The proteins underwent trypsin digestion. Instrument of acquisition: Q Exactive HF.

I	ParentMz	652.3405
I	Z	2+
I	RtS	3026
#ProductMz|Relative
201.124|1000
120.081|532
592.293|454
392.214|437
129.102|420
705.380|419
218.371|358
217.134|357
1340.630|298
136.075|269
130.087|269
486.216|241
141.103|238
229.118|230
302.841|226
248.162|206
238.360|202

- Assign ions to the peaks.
  248.162 y2, 392.214 y4, 592.293 y6, 705.380 y7, 229.118 b2, 486.216 b4, 129.102 y1-H2O, 130.087 y1-NH3, 201.124 a2

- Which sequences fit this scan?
  DLQELIAEGSTK 0.99

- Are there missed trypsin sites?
  No.

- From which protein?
  Large ribosomal subunit protein P2 (AFUA_2G10100, Q9UUZ6, Aspergillus fumigatus), residues 50 to 61 (shared; other genes: 3).

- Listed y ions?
  y2, y4, y6 and y7.